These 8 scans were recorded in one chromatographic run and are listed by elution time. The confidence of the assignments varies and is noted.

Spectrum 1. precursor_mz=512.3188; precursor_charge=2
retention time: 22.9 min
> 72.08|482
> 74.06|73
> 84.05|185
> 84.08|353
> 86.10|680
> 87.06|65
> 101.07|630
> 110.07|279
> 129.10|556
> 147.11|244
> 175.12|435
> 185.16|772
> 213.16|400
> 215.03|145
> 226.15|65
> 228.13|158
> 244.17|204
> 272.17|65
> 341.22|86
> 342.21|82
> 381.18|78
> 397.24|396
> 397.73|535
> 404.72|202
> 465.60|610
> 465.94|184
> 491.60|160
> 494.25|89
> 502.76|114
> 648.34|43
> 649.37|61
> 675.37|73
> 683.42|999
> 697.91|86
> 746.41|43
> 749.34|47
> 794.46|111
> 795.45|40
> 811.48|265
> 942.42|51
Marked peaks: 683.42 = y6 | 185.16 = a2 | 86.10 = Imm-L/I | 101.07 = Imm-Q | 129.10 = y1-18 | 397.73 = y7-17^2+ | 72.08 = Imm-V | 213.16 = b2 | 397.24 = y7-18^2+ | 84.08 = Imm-K-17 | 811.48 = y7 | 147.11 = y1 | 84.05 = Imm-Q-17 | 228.13 = internal-VQ | 794.46 = y7-17 | 341.22 = b3 | 342.21 = y6^2+
Possible peptides:
1. IVQPSRPVK | leaning, 80%

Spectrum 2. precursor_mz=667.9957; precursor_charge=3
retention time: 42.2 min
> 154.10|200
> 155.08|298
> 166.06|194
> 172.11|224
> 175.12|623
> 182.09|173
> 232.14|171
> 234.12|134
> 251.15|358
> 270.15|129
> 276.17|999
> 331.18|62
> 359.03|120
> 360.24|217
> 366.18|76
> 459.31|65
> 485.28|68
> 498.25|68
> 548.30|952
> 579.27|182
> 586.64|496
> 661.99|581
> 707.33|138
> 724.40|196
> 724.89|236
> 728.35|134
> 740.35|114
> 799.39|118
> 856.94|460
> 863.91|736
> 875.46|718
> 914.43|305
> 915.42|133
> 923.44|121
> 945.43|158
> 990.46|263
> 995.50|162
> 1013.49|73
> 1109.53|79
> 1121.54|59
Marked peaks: 276.17 = y2 | 548.30 = y13^3+ | 863.91 = b14^2+ | 175.12 = y1 | 661.99 = precursor-18^3+ | 586.64 = y14^3+ | 914.43 = b15^2+ | 990.46 = y8 | 579.27 = y5 | 995.50 = b8-17 | 707.33 = y6 | 799.39 = b13^2+ | 498.25 = b8-17^2+
Possible peptides:
1. EDDNRILRPWQSSETR | fairly confident, 90%
Monoisotopic mass: 2000.9664 Da
Protein: Splicing factor 1 (Sf1, Q64213)

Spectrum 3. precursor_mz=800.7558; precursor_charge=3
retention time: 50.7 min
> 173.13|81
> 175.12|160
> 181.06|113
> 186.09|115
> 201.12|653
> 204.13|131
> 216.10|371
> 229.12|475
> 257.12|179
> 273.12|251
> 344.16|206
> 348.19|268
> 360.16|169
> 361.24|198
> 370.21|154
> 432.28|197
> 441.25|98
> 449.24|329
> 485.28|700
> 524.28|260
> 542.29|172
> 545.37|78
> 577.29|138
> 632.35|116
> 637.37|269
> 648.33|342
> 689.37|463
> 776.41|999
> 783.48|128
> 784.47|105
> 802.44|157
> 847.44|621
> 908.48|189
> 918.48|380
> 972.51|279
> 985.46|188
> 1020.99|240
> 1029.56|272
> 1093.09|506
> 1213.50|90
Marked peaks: 1093.09 = y21^2+ | 216.10 = b2 | 972.51 = y18^2+ | 273.12 = b3 | 344.16 = b4 | 908.48 = y17^2+
Possible peptides:
1. SQGAIQGRPPYAASAEEVAKELK | tentative, 60%

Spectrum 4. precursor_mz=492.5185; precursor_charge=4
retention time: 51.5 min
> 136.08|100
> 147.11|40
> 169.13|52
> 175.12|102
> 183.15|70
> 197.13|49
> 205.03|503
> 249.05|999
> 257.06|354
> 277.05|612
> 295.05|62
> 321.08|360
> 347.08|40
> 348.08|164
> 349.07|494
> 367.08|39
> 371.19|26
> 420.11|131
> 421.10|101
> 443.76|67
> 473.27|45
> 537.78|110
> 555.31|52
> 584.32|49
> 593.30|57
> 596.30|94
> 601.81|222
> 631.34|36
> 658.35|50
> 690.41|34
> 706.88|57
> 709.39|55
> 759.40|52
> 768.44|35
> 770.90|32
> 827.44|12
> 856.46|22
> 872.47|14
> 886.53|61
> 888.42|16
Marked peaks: 601.81 = y10^2+ | 537.78 = y9^2+ | 175.12 = y1 | 706.88 = y12^2+ | 593.30 = y10-17^2+ | 555.31 = b6 | 658.35 = y11^2+ | 770.90 = y14^2+
Possible peptides:
1. LAEIGAPIQGSREELVER | fairly confident, 90%
Monoisotopic mass: 1966.0484 Da
Protein: Splicing factor 3B subunit 2 (Sf3b2, Q3UJB0)

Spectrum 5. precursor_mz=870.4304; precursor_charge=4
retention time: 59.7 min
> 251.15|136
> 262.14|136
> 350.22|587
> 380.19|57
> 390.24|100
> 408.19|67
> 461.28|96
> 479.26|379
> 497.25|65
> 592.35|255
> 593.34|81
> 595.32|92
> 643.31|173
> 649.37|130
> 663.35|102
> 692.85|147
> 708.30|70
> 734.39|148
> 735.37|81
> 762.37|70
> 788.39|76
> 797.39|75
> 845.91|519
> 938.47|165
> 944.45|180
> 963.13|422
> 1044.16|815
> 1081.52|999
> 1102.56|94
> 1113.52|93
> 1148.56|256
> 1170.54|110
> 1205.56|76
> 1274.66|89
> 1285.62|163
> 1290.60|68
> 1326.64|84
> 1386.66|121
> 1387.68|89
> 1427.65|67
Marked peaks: 1081.52 = y31^3+ | 350.22 = b3 | 963.13 = b28^3+ | 479.26 = b4 | 1148.56 = y11 | 592.35 = b5 | 643.31 = y12^2+ | 1285.62 = y12 | 734.39 = y7 | 262.14 = y2 | 251.15 = internal-HI | 649.37 = b6 | 1386.66 = y13 | 663.35 = y6 | 390.24 = y3 | 461.28 = y4 | 380.19 = internal-HIE
Possible peptides:
1. VHIEIGPDGRVTGEADVEFATHEDAVAAMAKDK | fairly confident, 90%
Monoisotopic mass: 3477.6834 Da
Protein: Heterogeneous nuclear ribonucleoprotein H2 (Hnrnph2, P70333)

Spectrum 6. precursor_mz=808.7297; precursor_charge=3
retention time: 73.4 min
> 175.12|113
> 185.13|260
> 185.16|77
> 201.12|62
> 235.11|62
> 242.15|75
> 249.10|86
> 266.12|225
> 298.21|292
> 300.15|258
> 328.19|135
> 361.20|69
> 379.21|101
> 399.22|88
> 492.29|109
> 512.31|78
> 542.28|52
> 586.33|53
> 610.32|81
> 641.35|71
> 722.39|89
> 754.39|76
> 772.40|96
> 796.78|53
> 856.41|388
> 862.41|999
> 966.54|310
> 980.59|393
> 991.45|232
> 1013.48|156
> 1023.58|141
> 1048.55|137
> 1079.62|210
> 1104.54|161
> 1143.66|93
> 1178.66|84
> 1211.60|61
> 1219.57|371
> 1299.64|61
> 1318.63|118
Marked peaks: 856.41 = y13^2+ | 300.15 = b3 | 1013.48 = y15^2+ | 175.12 = y1 | 399.22 = b4 | 1299.64 = y10
Possible peptides:
1. ADLVWQPWEHLESSWEKQR | fairly confident, 90%
Monoisotopic mass: 2423.1658 Da
Protein: Mitotic deacetylase associated SANT domain protein (Mideas, E9Q2I4)
Apparently also in the isolation window: AILVDLEPGTMDSVR (2+), giving 185.13 = b2 | 298.21 = b3 | 512.31 = b5 | 862.41 = y8 | 991.45 = y9 | 1104.54 = y10 | 1318.63 = y12

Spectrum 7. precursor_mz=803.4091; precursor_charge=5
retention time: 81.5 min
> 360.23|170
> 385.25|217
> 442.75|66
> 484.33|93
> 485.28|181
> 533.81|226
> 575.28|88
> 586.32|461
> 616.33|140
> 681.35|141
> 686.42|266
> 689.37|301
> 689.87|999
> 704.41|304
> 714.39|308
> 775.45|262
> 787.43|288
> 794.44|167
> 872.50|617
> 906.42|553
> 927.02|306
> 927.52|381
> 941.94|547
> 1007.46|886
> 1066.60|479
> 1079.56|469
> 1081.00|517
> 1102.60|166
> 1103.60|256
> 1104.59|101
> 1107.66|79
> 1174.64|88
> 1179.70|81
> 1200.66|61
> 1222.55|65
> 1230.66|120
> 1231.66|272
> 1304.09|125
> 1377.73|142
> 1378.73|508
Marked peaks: 1007.46 = b17^2+ | 872.50 = y8 | 906.42 = b15^2+ | 941.94 = b16^2+ | 1081.00 = b18^2+ | 1066.60 = y10 | 927.52 = y17^2+ 13C | 927.02 = y17^2+ | 704.41 = y6 | 775.45 = y7 | 533.81 = y10^2+ | 385.25 = y3 | 485.28 = y9^2+ | 1304.09 = b22^2+ | 484.33 = y4 | 1179.70 = y11 | 1222.55 = b21^2+
Possible peptides:
1. EIDERNRPLSDEELDAMFPEGYKVLPPPAGYVPIR | fairly confident, 90%
Monoisotopic mass: 4012.0041 Da
Protein: Splicing factor 3B subunit 1 (Sf3b1, Q99NB9)

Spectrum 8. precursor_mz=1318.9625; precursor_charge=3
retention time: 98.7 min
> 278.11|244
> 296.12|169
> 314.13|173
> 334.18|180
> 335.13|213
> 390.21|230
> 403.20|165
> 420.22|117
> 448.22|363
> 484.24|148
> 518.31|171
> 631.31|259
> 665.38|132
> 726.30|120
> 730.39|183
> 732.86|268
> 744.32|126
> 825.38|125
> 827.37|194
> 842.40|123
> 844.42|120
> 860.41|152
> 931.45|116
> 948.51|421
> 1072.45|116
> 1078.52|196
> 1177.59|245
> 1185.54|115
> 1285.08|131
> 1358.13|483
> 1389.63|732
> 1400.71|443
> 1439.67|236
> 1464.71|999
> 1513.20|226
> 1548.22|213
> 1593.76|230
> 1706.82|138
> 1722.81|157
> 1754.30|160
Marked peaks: 1464.71 = y12 | 1389.63 = y24^2+ | 1400.71 = y12-64 | 948.51 = y7 | 448.22 = b4 | 732.86 = y12^2+ | 631.31 = internal-PDTVAF | 1177.59 = b11 | 278.11 = internal-YN | 1593.76 = y13 | 390.21 = y3 | 335.13 = internal-GYN | 1548.22 = y27^2+ | 1078.52 = b10 | 334.18 = b3 | 314.13 = internal-PDT | 518.31 = y4 | 296.12 = internal-PDT-18 | 1754.30 = y31^2+ | 860.41 = b8 | 484.24 = internal-PDTVA | 1706.82 = y14 | 665.38 = y5 | 744.32 = b7-17 | 842.40 = b8-18 | 420.22 = a4 | 931.45 = b9
Possible peptides:
1. IGYNPDTVAFVPISGWNGDNMLEPSANM[Oxidation]PWFKGWK | fairly confident, 90%
Monoisotopic mass: 3953.8546 Da
Protein: Elongation factor 1-alpha 1 (Eef1a1, P10126)

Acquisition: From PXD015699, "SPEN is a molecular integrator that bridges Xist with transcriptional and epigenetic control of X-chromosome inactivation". The sample comes from Mus musculus. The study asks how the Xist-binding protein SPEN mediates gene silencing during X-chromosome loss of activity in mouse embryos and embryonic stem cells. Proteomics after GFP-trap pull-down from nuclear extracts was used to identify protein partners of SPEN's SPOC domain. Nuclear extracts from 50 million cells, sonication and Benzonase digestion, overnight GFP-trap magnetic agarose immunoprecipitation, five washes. Digestion of the proteins employed trypsin. Run on Q Exactive HF-X, fragmented with HCD.